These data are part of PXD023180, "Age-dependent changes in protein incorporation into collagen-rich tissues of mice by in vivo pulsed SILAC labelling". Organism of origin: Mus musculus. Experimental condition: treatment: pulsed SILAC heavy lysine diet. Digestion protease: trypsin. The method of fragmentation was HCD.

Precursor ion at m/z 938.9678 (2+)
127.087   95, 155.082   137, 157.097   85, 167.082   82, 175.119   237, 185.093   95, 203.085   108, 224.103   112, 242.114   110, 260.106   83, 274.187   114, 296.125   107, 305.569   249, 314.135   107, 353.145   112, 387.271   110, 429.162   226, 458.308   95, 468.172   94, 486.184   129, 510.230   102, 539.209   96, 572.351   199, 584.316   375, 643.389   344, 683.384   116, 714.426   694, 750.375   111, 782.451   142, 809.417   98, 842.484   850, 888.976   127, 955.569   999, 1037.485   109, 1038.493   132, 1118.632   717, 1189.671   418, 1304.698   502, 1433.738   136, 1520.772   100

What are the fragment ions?
175.119 = y(1) | 274.187 = y(2) | 387.271 = y(3) | 458.308 = y(4) | 572.351 = y(5) | 643.389 = y(6) | 714.426 = y(7) | 842.484 = y(8) | 955.569 = y(9) | 1118.632 = y(10) | 1189.671 = y(11) | 1304.698 = y(12) | 1433.738 = y(13) | 1520.772 = y(14) | 809.417 = y(15)++ | 203.085 = b(2) | 260.106 = b(3) | 127.087 = GP-CO internal | 155.082 = GP internal | 157.097 = PS-CO internal | 167.082 = PS-H2O internal | 185.093 = PS internal | 224.103 = GPS-H2O internal | 242.114 = GPS internal | 296.125 = PSE-H2O internal | 314.135 = PSE internal | 429.162 = PSED internal

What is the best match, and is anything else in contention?
#1 MAGPSEDAYLQAANALVR, probability 99%

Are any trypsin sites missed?
Missed sites: 0.

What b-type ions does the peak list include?
b2 and b3.

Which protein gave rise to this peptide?
Collagen alpha-3(VI) chain (Col6a3, E9PWQ3), residues 750 to 767.